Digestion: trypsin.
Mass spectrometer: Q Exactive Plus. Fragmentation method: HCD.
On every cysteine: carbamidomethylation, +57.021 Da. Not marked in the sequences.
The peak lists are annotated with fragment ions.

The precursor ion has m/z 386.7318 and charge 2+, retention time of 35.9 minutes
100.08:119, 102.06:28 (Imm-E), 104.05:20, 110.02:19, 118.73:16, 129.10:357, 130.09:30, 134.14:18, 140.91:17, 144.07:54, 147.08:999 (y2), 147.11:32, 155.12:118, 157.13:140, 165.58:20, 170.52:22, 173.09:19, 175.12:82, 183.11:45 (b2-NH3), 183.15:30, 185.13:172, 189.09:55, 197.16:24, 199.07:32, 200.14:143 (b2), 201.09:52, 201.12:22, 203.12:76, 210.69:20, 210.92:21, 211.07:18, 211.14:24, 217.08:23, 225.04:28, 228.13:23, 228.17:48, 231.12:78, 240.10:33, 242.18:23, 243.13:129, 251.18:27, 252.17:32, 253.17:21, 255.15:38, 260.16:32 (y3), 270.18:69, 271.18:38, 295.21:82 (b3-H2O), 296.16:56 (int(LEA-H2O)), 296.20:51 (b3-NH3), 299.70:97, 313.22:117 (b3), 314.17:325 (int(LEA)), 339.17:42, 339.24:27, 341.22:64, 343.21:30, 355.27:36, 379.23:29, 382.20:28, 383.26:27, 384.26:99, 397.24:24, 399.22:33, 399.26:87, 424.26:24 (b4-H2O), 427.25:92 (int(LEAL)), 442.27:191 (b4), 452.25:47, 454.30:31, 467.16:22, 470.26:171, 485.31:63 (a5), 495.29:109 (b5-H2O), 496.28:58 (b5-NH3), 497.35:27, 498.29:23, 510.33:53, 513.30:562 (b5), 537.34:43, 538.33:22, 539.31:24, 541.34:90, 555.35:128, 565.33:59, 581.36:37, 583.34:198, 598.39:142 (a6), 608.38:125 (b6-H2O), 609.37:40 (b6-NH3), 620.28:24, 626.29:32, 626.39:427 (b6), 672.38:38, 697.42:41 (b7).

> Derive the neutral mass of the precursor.
771.449 Da [(m/z − 1.00728) × 2].

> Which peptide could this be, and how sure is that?
AKLEALAG, high, 99%

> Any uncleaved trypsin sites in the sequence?
1, namely after K2.

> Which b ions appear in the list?
b2, b3, b4, b5, b6 and b7.

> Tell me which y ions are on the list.
y2 and y3.